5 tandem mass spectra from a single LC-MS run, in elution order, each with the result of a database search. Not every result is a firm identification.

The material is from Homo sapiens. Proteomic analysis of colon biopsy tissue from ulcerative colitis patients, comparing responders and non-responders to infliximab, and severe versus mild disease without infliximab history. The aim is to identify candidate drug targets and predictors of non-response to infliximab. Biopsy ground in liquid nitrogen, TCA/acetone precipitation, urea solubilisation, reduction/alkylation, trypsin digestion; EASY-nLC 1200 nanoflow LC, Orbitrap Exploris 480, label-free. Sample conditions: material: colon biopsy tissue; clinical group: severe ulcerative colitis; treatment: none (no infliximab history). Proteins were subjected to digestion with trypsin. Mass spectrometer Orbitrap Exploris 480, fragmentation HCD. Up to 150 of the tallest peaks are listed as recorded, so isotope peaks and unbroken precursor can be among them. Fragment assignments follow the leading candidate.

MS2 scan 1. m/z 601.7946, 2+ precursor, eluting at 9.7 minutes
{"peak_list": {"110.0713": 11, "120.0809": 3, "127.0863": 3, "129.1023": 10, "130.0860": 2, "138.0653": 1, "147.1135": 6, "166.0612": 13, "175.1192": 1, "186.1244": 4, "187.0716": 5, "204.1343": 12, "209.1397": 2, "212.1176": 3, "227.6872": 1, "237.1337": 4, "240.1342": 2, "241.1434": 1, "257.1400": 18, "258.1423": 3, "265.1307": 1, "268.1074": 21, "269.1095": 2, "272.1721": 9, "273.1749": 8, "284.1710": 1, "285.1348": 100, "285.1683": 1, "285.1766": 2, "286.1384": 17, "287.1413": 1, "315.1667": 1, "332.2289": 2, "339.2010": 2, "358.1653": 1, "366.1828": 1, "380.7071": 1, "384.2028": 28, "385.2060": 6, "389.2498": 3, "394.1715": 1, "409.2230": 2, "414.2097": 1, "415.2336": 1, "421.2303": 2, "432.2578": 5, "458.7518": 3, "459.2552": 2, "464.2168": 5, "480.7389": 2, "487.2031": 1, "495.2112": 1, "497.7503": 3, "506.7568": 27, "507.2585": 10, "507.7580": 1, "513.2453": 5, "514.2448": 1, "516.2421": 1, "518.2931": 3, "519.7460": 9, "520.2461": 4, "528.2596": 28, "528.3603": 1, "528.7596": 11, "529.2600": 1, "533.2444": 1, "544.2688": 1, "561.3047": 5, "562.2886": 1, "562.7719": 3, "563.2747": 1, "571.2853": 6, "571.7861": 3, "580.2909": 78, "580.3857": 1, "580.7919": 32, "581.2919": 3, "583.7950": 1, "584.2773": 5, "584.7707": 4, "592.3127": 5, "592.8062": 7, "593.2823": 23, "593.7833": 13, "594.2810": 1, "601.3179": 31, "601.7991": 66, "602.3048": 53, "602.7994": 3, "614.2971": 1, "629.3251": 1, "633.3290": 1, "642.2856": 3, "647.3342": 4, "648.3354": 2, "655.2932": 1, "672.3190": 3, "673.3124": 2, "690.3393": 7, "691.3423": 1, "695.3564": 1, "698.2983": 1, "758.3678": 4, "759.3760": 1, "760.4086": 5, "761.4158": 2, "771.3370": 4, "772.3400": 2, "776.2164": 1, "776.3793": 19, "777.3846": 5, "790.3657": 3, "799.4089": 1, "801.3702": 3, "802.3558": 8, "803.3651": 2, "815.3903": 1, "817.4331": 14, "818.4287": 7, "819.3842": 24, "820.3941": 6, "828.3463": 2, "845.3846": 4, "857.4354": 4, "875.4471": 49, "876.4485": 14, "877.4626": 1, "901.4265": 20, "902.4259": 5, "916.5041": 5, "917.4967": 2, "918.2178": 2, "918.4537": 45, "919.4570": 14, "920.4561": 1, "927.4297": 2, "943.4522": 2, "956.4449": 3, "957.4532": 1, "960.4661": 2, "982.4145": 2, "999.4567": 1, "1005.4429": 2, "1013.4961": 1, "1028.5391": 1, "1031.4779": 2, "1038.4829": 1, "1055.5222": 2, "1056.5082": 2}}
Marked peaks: imm(H) 110.07, imm(F) 120.08, y1-H2O 129.10, y1-NH3 130.09, y1 147.11, y2-H2O 186.12, internal EG 187.07, y2 204.13, internal HV-CO 209.14, internal HV 237.13, a2 257.14, a2+i 258.14, b2 285.13, b2+i 286.14, b2+2i 287.14, b3 384.20, b3+i 385.21, y4-NH3 415.23, y4 432.26, internal VEEE 487.20, b4 513.25, b4+i 514.24, b9-H2O²⁺ 519.75, b9-H2O²⁺+i 520.25, y9²⁺ 528.26, y9²⁺+i 528.76, y9²⁺+2i 529.26, y5-NH3 544.27, y5 561.30, precursor-NH3²⁺ 593.28, precursor-NH3²⁺+i 593.78, precursor-NH3²⁺+2i 594.28, a5 614.30, b5 642.29, y6-H2O 672.32, y6-NH3 673.31, y6 690.34, y6+i 691.34, b6 771.34, b6+i 772.34, y7-H2O 801.37, y7-NH3 802.36, y7-NH3+i 803.37, y7 819.38, y7+i 820.39, b7 828.35, y8-NH3 901.43, y8-NH3+i 902.43, y8 918.45, y8+i 919.46, y8+2i 920.46, b8-NH3 982.41, b8 999.46, b9-H2O 1038.48, y9 1055.52
Ranked matches: {"FHVEEEGK[Carbamyl]GK": 0.85}

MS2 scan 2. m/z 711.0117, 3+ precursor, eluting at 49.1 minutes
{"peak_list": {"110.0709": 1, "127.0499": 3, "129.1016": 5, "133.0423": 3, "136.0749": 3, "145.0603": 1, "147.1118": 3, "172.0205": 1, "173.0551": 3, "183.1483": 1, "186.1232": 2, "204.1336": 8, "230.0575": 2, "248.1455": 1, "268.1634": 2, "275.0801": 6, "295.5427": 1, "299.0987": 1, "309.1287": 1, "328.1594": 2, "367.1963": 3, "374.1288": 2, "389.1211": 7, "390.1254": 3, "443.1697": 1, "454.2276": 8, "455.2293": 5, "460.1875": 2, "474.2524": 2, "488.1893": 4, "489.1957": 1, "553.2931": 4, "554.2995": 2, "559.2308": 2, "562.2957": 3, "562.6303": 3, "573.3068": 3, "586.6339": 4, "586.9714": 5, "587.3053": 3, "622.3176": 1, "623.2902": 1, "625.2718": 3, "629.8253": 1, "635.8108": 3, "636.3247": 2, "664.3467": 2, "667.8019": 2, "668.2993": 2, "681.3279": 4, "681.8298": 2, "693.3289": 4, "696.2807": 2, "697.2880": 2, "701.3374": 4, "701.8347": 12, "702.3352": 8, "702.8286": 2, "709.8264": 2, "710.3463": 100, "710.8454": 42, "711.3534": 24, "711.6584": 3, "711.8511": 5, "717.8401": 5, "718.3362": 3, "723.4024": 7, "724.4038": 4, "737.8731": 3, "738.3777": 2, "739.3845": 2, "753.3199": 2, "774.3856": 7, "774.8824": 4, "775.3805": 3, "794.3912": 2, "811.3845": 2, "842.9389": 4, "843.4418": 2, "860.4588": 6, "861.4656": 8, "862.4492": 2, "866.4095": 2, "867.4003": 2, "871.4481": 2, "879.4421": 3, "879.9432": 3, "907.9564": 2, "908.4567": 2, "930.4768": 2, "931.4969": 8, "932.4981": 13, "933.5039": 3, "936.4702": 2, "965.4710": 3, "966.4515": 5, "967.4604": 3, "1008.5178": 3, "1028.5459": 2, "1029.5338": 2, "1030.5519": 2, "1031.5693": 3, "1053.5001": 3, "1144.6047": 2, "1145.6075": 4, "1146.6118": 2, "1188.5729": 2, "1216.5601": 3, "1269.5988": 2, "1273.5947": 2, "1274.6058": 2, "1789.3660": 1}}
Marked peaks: imm(H) 110.07, y1-H2O 129.10, imm(C(cam)) 133.04, imm(Y) 136.07, a2 145.06, y1 147.11, b2 173.06, y2-H2O 186.12, y2 204.13, b4-H2O 299.10, internal NNV 328.16, y3 367.20, b5 374.13, internal C[Carbamidomethyl]NN 389.12, internal C[Carbamidomethyl]NN+i 390.13, y4 454.23, internal C[Carbamidomethyl]NNV 488.19, internal C[Carbamidomethyl]NNV+i 489.20, y5 553.29, y5+i 554.30, y12²⁺ 629.83, y13-NH3²⁺ 701.34, y7 723.40, y7+i 724.40, y8 860.46, y16²⁺ 879.44, y16²⁺+i 879.94, y17²⁺ 907.96, y17²⁺+i 908.46, y9 931.50, y18²⁺ 936.47, y10 1030.55, y11 1144.60
Ranked matches: {"GDSGGP[Oxidation]LLC[Carbamidomethyl]NNVAHGIVSYGK": 0.25}

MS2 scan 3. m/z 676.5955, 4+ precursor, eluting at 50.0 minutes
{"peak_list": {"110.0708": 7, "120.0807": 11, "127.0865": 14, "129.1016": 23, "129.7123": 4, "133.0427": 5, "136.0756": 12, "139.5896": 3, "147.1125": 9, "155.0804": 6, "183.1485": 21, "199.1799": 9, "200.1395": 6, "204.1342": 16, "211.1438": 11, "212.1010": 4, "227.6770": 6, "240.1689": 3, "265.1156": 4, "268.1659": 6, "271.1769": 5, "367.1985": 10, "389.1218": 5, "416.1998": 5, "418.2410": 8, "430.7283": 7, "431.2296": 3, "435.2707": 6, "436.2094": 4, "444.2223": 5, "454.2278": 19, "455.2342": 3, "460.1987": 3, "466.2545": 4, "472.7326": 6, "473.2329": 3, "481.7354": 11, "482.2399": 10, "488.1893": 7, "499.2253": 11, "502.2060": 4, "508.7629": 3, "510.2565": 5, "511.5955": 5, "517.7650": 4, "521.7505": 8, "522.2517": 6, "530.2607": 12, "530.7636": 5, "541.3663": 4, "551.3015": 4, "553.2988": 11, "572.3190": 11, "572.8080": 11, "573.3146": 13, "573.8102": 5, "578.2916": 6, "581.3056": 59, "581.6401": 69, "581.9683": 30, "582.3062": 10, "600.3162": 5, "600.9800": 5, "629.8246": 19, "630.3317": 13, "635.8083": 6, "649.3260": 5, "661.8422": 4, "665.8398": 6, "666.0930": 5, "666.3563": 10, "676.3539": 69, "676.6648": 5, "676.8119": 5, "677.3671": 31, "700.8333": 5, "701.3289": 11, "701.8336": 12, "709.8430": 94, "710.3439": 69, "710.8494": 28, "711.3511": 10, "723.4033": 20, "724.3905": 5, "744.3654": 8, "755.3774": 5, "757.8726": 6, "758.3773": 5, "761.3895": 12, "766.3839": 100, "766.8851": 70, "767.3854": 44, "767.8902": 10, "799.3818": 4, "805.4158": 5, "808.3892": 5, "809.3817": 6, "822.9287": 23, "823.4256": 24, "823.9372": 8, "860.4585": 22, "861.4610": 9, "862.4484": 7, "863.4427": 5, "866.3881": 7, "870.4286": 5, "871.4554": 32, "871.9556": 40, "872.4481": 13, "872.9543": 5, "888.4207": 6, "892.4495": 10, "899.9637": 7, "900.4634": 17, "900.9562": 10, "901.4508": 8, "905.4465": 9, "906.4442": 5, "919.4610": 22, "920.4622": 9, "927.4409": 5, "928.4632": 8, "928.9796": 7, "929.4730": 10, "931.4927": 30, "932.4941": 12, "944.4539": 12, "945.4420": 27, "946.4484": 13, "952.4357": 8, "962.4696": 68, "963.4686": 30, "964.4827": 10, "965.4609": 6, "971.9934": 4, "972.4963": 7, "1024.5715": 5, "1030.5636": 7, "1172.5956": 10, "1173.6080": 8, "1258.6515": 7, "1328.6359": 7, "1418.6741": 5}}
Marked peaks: imm(H) 110.07, imm(F) 120.08, b3-H2O²⁺ 127.09, y1-H2O 129.10, imm(C(cam)) 133.04, imm(Y) 136.08, y1 147.11, internal GP 155.08, internal PL-CO 183.15, b2 200.14, y2 204.13, internal PL 211.14, internal GGP 212.10, internal GPL 268.17, b3 271.18, y3 367.20, internal C[Carbamidomethyl]NN 389.12, b8-NH3²⁺ 416.20, b4 418.24, y8²⁺ 430.73, y8²⁺+i 431.23, y4-H2O 436.21, b9-H2O²⁺ 444.22, y4 454.23, y4+i 455.23, y9²⁺ 466.25, b10-H2O²⁺ 472.73, b10-H2O²⁺+i 473.23, b10²⁺ 481.74, b10²⁺+i 482.24, internal C[Carbamidomethyl]NNV 488.19, internal LC[Carbamidomethyl]NN 502.21, b11-NH3²⁺ 521.75, b11-NH3²⁺+i 522.25, b11²⁺ 530.26, b11²⁺+i 530.76, y5 553.30, b5-NH3 572.32, y11²⁺ 572.81, y11²⁺+i 573.31, b12-NH3²⁺ 578.29, y16³⁺ 581.31, y16³⁺+i 581.64, y17³⁺ 600.32, y12²⁺ 629.82, y12²⁺+i 630.33, y13-H2O²⁺ 700.83, y13-NH3²⁺ 701.33, y13-NH3²⁺+i 701.83, y13²⁺ 709.84, y13²⁺+i 710.34, y13²⁺+2i 710.85, y13²⁺+3i 711.35, y7 723.40, b7-NH3 744.37, y14-NH3²⁺ 757.87, y14-NH3²⁺+i 758.38, b7 761.39, y14²⁺ 766.38, y14²⁺+i 766.89, y14²⁺+2i 767.39, y14²⁺+3i 767.89, y15²⁺ 822.93, y15²⁺+i 823.43, y8 860.46, y8+i 861.46, y16-H2O²⁺ 862.45, y16²⁺ 871.46, y16²⁺+i 871.96, b9-NH3 888.42, y17²⁺ 899.96, b9 905.45, b9+i 906.44, y18-H2O²⁺ 919.46, y18²⁺ 928.46, y9 931.49, y9+i 932.49, b10-H2O 944.45, b10-NH3 945.44, b10-NH3+i 946.45, b10 962.47, b10+i 963.47, y19²⁺ 971.99, y19²⁺+i 972.50, y10 1030.56, b12 1172.60, b12+i 1173.61, y12 1258.65, y13 1418.67
Ranked matches: {"KAAFK[Carbamyl]GDSGGPLLC[Carbamidomethyl]NNVAHGIVSYGK": 0.90}

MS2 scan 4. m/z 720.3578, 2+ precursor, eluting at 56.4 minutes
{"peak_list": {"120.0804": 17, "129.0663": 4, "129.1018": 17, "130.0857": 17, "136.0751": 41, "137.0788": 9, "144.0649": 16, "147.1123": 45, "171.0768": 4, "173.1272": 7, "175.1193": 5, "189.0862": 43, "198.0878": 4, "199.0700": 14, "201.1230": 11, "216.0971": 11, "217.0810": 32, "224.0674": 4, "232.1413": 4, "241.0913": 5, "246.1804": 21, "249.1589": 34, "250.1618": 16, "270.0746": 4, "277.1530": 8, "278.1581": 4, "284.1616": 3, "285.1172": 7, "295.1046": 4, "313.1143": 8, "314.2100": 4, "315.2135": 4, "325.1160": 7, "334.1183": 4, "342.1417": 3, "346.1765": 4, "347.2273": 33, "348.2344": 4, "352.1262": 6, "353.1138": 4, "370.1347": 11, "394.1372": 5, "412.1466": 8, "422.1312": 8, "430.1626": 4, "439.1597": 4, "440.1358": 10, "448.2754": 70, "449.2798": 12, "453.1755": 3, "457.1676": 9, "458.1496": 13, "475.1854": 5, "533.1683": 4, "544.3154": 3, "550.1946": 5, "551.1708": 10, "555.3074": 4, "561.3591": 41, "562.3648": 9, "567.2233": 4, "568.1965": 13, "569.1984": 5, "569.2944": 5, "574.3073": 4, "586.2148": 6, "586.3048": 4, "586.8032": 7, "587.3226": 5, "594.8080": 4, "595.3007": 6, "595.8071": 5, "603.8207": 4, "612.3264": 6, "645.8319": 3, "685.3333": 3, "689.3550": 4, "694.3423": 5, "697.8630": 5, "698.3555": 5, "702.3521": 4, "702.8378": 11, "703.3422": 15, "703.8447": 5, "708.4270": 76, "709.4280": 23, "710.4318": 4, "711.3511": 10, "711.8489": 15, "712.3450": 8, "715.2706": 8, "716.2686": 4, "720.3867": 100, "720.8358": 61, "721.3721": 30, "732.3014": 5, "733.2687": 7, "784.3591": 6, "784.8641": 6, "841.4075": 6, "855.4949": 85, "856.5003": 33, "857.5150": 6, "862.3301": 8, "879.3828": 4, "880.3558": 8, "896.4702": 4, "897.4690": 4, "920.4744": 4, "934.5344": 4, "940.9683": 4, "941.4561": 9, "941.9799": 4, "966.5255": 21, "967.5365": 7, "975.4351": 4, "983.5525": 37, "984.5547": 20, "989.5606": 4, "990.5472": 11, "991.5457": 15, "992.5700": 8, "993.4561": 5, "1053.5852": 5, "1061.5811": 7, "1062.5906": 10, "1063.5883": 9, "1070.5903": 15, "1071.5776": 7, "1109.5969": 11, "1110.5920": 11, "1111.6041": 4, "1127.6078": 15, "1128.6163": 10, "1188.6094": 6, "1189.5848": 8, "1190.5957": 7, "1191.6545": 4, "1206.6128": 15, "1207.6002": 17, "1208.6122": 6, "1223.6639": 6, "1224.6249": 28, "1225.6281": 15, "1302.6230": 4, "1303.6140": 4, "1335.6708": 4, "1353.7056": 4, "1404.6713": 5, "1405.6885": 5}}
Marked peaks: no ion series assigned
Ranked matches: not identified

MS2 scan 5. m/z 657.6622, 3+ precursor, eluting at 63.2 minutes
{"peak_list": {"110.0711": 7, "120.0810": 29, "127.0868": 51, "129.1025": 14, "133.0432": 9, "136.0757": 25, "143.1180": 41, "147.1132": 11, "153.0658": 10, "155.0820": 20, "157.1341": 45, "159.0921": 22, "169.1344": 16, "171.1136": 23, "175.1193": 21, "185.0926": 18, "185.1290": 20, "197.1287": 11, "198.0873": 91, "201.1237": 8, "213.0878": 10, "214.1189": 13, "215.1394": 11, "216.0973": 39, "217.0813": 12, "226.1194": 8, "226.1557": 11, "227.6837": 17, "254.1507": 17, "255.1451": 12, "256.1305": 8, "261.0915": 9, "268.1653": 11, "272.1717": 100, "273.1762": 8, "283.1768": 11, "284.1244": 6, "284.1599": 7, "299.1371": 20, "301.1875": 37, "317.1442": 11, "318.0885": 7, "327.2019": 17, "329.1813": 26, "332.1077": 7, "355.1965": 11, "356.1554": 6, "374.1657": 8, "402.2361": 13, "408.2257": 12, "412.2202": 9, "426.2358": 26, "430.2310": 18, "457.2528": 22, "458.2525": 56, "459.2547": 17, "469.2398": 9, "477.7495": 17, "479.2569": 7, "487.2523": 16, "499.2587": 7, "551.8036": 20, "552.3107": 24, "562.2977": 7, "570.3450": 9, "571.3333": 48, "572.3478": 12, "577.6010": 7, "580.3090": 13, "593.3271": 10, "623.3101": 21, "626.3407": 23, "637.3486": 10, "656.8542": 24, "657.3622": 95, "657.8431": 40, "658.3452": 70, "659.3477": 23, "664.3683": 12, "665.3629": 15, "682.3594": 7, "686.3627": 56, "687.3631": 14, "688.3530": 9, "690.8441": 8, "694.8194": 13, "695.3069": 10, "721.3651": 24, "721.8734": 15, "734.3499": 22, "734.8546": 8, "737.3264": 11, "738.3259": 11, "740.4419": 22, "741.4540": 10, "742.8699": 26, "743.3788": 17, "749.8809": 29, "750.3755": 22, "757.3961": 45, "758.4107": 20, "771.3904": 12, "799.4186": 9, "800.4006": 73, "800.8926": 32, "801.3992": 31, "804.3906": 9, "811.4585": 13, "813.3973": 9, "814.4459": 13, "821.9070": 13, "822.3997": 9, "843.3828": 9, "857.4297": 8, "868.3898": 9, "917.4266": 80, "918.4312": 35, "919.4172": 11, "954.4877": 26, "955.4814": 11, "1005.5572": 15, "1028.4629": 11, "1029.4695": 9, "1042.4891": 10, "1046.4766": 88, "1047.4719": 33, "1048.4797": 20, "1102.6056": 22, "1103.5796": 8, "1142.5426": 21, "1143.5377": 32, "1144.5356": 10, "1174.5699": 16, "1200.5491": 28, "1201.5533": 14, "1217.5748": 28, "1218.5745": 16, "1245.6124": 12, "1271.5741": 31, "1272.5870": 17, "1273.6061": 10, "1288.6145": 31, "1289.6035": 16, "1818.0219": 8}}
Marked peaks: internal GP-CO 127.09, imm(C(cam)) 133.04, internal VA-CO 143.12, internal GP 155.08, internal AI-CO 157.13, imm(W) 159.09, internal PV-CO 169.13, internal VA 171.11, y1 175.12, internal AI 185.13, internal PV 197.13, b3-H2O 198.09, internal IT 215.14, b3 216.10, internal GPV 254.15, y2-NH3 255.15, internal TGP 256.13, internal PVA 268.17, y2 272.17, y2+i 273.18, a4 301.19, b4 329.18, internal TGPV 355.20, a5 402.24, b5-H2O 412.22, b5 430.23, y3 458.25, a6 459.25, b6-H2O 469.24, b6 487.25, y4 571.33, b8-H2O 665.36, y5 686.36, y5+i 687.36, y12-NH3²⁺ 734.35, y12-NH3²⁺+i 734.85, y12²⁺ 742.87, y6 757.40, y13²⁺ 771.39, y14-NH3²⁺ 813.40, y14²⁺ 821.91, y7 917.43, y7+i 918.43, y8-H2O 1028.46, y8-H2O+i 1029.47, y8 1046.48, y8+i 1047.47, y8+2i 1048.48, y9-NH3 1200.55, y9-NH3+i 1201.55, y9 1217.57, y9+i 1218.57, y10-NH3 1271.57, y10-NH3+i 1272.59, y10 1288.61
Ranked matches: {"GSAITGPVAK[Carbamyl]EC[Carbamidomethyl]ADLWPR": 0.90}